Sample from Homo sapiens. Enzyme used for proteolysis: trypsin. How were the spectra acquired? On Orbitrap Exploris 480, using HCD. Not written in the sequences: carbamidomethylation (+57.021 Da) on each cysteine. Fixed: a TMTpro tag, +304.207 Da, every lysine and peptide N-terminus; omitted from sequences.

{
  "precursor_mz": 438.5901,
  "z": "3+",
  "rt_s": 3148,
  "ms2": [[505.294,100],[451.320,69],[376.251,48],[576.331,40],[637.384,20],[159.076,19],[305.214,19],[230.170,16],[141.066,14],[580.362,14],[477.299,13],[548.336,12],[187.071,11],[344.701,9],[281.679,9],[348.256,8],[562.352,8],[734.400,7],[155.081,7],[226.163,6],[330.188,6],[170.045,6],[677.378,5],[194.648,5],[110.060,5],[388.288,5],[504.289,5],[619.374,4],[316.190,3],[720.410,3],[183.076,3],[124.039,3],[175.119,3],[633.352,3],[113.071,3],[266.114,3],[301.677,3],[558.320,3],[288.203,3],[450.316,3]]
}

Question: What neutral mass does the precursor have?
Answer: The expression (m/z − 1.00728) × 3 evaluates to 1312.748 Da.

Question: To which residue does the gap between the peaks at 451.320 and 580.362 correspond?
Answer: The gap amounts to 129.042; the matching residue is glutamate (E) at residue mass 129.043.

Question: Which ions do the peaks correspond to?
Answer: 505.29 b2; 451.32 y1; 376.25 b1; 576.33 b3; 637.38 y3; 159.08 internal TG; 305.21 tag ion; 141.07 internal TG-H2O; 580.36 y2; 477.30 a2; 548.34 a3; 187.07 internal GE; 281.68 y2-H2O²⁺; 348.26 a1; 562.35 y2-H2O; 734.40 b5; 226.16 y1²⁺; 677.38 b4; 619.37 y3-H2O; 558.32 b3-H2O

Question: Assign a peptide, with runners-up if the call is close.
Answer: AEATGEK
Certainty: confident, 99%

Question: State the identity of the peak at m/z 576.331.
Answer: The identity of the m/z 576.331 peak is b3: the first 3 residues (AEA), charge 1+.

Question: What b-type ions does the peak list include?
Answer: b1, b2, b3, b4 and b5.